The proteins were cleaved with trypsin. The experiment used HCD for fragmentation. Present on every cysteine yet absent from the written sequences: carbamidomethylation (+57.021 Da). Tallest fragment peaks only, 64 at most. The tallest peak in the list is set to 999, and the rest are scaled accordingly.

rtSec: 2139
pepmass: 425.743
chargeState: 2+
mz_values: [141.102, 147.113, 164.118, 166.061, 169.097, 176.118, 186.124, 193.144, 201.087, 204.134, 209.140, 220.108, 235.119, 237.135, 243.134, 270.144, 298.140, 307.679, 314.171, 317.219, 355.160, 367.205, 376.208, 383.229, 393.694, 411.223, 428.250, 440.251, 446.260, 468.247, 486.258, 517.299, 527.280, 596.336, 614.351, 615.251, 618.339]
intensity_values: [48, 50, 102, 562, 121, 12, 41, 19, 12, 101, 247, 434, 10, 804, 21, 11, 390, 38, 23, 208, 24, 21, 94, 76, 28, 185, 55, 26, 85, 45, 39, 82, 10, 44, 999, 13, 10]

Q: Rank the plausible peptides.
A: VHPAELGK
Match confidence: 99%
Lower-ranked matches: none close

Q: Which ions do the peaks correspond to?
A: int(PA-CO) (141.102); y1 (147.113); int(PA) (169.097); y2-H2O (186.124); int(AE) (201.087); y2 (204.134); a2 (209.140); int(HP) (235.119); b2 (237.135); int(EL) (243.134); int(PAE) (298.140); y6++ (307.679); int(AEL) (314.171); y3 (317.219); y7-H2O++ (367.205); y7++ (376.208); int(PAEL) (411.223); y4-H2O (428.250); y4 (446.260); int(PAELG) (468.247); y5 (517.299); y6-H2O (596.336); y6 (614.351)

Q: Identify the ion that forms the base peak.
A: Identity of m/z 614.351: y6 - the last 6 residues (PAELGK), charge 1+.

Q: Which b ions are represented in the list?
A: b2.

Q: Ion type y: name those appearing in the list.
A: y1, y2, y3, y4, y5, y6 and y7.